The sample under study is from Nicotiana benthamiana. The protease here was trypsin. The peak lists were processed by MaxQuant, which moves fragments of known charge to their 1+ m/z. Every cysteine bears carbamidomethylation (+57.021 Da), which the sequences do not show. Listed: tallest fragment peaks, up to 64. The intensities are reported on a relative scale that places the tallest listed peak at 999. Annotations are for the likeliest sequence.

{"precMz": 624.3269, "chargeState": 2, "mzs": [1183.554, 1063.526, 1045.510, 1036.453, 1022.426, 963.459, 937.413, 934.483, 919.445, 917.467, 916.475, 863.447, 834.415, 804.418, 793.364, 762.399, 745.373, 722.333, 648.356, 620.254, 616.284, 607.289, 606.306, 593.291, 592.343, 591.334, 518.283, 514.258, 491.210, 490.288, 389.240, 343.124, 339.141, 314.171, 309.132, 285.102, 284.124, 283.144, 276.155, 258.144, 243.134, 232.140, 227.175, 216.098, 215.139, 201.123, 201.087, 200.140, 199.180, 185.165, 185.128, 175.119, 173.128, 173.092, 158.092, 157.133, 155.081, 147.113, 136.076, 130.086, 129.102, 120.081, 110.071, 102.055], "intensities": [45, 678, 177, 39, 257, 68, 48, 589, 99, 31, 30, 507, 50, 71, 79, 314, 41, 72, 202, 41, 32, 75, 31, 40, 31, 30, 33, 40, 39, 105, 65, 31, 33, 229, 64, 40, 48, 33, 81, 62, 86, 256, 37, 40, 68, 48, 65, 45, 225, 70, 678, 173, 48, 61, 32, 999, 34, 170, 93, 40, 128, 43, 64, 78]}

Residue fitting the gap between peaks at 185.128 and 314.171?
The gap is 129.043, which matches glutamate (E), residue mass 129.043.

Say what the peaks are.
147.11 (y1+), 276.16 (y2+), 389.24 (y3+), 490.29 (y4+), 591.33 (y5+), 648.36 (y6+), 762.40 (y7+), 863.45 (y8+), 934.48 (y9+), 1063.53 (y10+), 185.13 (b2+), 314.17 (b3+), 129.10 (y1-H2O+), 130.09 (y1-NH3+), 258.14 (y2-H2O+), 745.37 (y7-NH3+), 916.48 (y9-H2O+), 1045.51 (y10-H2O+), 157.13 (a2+), 155.08 (int AT-H2O), 173.09 (int AT), 201.09 (int EA), 215.14 (int TL), 216.10 (int TN), 243.13 (int LE), 102.06 (immonium E)

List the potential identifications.
ALEATNGTTLEK
Assignment confidence: confident, 99%

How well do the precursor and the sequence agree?
The error is -1.0 ppm, given a calculated m/z of 624.3275.

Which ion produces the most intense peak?
What appears at m/z 157.133 is a2+, namely the first 2 residues (AL), charge 1+, minus CO.

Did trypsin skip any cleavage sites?
Zero missed sites.

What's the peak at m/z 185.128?
At m/z 185.128 the ion is b2+, which denotes the first 2 residues (AL), charge 1+.